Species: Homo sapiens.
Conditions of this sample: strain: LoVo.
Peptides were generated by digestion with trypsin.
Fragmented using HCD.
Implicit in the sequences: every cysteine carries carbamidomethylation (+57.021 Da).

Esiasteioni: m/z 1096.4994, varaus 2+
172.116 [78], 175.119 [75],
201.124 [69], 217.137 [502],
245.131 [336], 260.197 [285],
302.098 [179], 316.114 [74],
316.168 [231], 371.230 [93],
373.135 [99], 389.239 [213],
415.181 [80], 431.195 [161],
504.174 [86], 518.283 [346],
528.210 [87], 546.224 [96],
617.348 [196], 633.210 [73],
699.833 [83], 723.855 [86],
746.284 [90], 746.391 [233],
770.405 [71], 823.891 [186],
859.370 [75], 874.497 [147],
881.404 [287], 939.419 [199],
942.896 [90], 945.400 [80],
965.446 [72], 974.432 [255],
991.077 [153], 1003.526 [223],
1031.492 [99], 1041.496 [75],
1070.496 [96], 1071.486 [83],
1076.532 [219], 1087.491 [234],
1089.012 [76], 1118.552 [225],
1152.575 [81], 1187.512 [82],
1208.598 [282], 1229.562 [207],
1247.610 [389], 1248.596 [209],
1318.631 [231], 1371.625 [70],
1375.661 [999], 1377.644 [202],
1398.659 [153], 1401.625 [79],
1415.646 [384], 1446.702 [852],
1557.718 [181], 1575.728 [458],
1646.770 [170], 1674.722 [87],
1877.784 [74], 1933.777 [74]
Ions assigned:
y_2	260.197
y_3	389.239
y_4	518.283
y_5	617.348
y_6	746.391
y_7	874.497
y_8	1003.526
y_9	1118.552
y_10	1247.610
y_11	1318.631
y_12	1375.661
y_13	1446.702
y_13++	723.855
y_14	1575.728
y_15	1646.770
y_15++	823.891
y_16++	881.404
y_18++	974.432
b_2	245.131
b_3	316.168
b_4	431.195
b_5	546.224
b_10	945.400
b_16	1674.722
y_3-H2O	371.230
y_14-H2O	1557.718
y_18-H2O++	965.446
b_5-H2O	528.210
a_2	217.137
p-H2O++	1087.491
int(ADD)	302.098
int(DAE)	316.114
int(ADDA)	373.135
int(LADD)	415.181
Peptide call: MLADDAEAGAEDEKEVEELK [0.99]
Calculated monoisotopic mass: 2190.9838 Da
Precursor error: +0.2 ppm
Protein: Zinc finger CCCH domain-containing protein 4 (ZC3H4, Q9UPT8)
Species: Homo sapiens
Observed mass: 2190.984 Da
Order not shown by the fragments: M1-L2, L19-K20